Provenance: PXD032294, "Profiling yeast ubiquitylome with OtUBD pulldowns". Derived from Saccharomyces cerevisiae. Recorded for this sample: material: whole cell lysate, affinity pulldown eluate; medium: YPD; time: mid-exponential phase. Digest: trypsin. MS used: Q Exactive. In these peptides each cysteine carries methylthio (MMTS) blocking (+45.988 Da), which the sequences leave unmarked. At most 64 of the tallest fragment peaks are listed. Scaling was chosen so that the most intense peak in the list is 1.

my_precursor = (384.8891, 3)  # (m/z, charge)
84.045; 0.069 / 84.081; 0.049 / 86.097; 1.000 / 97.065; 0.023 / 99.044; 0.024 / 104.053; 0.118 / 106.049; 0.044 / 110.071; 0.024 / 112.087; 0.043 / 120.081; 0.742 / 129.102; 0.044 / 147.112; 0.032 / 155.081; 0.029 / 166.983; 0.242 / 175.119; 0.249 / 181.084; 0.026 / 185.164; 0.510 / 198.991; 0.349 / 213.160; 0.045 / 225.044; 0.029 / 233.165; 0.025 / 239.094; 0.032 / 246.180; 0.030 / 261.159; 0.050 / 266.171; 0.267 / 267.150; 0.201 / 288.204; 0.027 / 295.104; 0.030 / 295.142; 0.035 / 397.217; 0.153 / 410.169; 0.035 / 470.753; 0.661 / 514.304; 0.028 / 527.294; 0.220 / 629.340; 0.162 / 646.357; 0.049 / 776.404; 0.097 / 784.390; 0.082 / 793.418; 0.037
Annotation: 175.119 = y1 +R | 266.171 = y4^2+ +VTR | 646.357 = y5 +D | 397.217 = y6^2+ +F | 470.753 = y7^2+ +F | 527.294 = y8^2+ +I | 213.160 = b2 +VI | 514.304 = y4-NH3 | 629.340 = y5-NH3 | 776.404 = y6-NH3 | 185.164 = a2 | 233.165 = int(IF-CO) | 261.159 = int(IF) | 267.150 = int(FF-CO) | 295.142 = int(FF) | 410.169 = int(FFD) | 86.097 = immonium L/I | 112.087 = immonium R-NH3 | 120.081 = immonium F
Top candidate: VIFFDVTRR 99%
Mods: none; Theoretical neutral mass: 1151.6451 Da; Precursor error: +0.3 ppm; Cleavages seen: 6 of 8; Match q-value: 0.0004; Residues whose order the peaks leave open: V6-R8